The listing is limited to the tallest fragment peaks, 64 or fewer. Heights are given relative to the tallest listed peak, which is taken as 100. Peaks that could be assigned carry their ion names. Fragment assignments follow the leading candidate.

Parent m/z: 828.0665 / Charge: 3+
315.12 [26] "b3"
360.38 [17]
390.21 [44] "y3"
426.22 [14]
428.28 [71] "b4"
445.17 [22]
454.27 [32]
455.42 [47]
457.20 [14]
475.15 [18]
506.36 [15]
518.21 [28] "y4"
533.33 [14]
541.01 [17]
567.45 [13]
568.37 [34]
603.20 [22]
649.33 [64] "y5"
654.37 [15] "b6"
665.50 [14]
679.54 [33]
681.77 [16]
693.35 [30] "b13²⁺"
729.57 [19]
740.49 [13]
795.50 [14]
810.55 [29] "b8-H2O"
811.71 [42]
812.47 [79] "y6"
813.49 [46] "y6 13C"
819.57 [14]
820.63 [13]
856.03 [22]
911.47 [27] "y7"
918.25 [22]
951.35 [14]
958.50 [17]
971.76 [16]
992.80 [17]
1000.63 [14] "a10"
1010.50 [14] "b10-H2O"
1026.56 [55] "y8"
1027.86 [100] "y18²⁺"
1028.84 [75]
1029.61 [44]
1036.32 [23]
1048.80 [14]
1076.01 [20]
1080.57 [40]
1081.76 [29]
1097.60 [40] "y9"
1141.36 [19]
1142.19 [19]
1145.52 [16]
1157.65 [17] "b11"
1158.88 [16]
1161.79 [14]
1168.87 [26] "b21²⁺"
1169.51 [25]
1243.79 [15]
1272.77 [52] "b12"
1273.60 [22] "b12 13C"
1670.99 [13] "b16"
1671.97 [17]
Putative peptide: TVNLPESSTVEDIADVYMQGWK
Assignment confidence: very strong, 99%
Mods: none
Chemical formula: C109H168N26O38S
Monoisotopic mass: 2481.1734 Da
Precursor error: +1.7 ppm
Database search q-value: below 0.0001
Source protein: Vitamin B12-dependent ribonucleotide reductase (H641_01046, U1FF72)
Location: 657-678
Measured neutral mass: 2481.178 Da

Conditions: This one is from Cutibacterium granulosum DSM 20700. The enzyme used for digestion was trypsin. The measurements used Orbitrap Fusion Lumos as the mass spectrometer and CID for fragmentation. Low-resolution MS/MS; allow 0.5 m/z on fragment masses.